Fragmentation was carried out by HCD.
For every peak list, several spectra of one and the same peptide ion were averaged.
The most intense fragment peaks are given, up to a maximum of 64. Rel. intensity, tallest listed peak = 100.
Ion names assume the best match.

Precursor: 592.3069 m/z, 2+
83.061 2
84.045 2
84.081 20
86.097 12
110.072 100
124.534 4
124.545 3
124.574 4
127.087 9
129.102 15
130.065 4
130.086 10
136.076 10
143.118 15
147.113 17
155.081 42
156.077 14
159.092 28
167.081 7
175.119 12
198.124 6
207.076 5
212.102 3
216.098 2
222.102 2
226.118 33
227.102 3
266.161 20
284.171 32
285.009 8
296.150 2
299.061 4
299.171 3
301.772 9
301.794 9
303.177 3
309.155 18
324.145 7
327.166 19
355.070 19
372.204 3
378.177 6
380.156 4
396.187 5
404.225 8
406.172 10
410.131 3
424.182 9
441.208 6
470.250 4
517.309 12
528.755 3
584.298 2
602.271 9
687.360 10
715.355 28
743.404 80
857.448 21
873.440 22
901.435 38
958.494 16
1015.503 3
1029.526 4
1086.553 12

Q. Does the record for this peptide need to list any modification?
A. Nope.

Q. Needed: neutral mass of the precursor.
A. The value is 1182.599 Da, the product of (m/z − 1.00728) and 2.

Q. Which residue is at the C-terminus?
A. R, arginine.

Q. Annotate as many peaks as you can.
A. 175.119 is y1, 303.177 is y2, 404.225 is y3, 517.309 is y4, 743.404 is y6, 372.204 is y6++, 857.448 is y7, 958.494 is y8, 1029.526 is y9, 1086.553 is y10, 155.081 is b2, 226.118 is b3, 327.166 is b4, 441.208 is b5, 309.155 is b4-H2O, 424.182 is b5-NH3, 127.087 is a2, 198.124 is a3, 299.171 is a4, 84.045 is Imm-E-H2O, 86.097 is Imm-L/I

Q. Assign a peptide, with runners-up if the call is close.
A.
1) PGATNPELTQR (secure, 99%)